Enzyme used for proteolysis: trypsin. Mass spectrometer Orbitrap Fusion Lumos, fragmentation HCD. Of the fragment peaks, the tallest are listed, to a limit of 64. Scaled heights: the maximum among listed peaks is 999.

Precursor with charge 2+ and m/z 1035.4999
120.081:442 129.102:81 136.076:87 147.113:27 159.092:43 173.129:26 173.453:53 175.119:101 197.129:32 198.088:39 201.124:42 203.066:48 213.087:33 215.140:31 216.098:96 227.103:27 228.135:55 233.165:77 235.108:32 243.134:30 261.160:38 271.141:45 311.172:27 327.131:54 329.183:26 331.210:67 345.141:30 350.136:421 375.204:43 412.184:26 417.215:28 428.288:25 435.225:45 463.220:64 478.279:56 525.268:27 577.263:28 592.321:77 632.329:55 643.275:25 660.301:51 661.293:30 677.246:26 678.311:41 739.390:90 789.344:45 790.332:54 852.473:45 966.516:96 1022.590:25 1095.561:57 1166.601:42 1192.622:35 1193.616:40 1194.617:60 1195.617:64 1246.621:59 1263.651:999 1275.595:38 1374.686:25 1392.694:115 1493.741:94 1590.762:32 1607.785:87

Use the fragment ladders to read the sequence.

The precursor ion (m/z 1035.4999, charge 2+) has a neutral mass of 2068.985 Da.

y ladder from the C-terminus, baseline water + proton = 19.018:
y1 175.119: +156.101 = R
y? 331.210: +156.091 = tentatively R, or G + V, order unknown
y? 478.279: +147.069 = F
y? 592.321: +114.042 = N
y? 739.390: +147.069 = F
y? 852.473: +113.083 = L/I
y? 966.516: +114.043 = N
y? 1095.561: +129.045 = E
y? 1166.601: +71.040 = A
y? 1263.651: +97.050 = P
y? 1392.694: +129.043 = E
y? 1493.741: +101.047 = T
y? 1607.785: +114.044 = N
The gap from the last y ion to the whole peptide (MH+) is 462.21, which corresponds to an unread stretch

Reading from the N-terminal end, the b series starts at a proton (1.007):
b2 203.066: +202.059 = tentatively A + M, or D + S, order unknown
b3 350.136: +147.070 = F
b4 463.220: +113.084 = L/I
b5 577.263: +114.043 = N
b6 678.311: +101.048 = T

That gives [202.059 Da]FLNTEPAENLFNF[156.091 Da]R; these steps do not settle the rest. L = Leu or Ile.

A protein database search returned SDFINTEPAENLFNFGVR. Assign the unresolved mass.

202.059 Da is SD, whose residues add up to 202.059.
156.091 Da is GV, whose residues add up to 156.090.
Calculated mass 2068.985 Da; observed 2068.985 Da.

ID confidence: 99%
Explained peaks: 120.081 imm. F | 175.119 y1 | 198.088 internal NT-H2O | 203.066 b2 | 216.098 internal NT | 227.103 internal EP | 228.135 internal IN | 233.165 internal FI-CO | 261.160 internal FI | 311.172 internal INT-H2O | 327.131 internal NTE-H2O | 329.183 internal INT | 331.210 y3 | 345.141 internal NTE | 350.136 b3 | 375.204 internal FIN | 412.184 internal PAEN | 435.225 a4 | 463.220 b4 | 478.279 y4 | 525.268 internal PAENL | 577.263 b5 | 592.321 y5 | 632.329 y11^2 | 660.301 b6-H2O | 678.311 b6 | 739.390 y6 | 789.344 b7-H2O | 790.332 b7-NH3 | 852.473 y7 | 966.516 y8 | 1095.561 y9 | 1166.601 y10 | 1246.621 y11-NH3 | 1263.651 y11 | 1374.686 y12-H2O | 1392.694 y12 | 1493.741 y13 | 1590.762 y14-NH3 | 1607.785 y14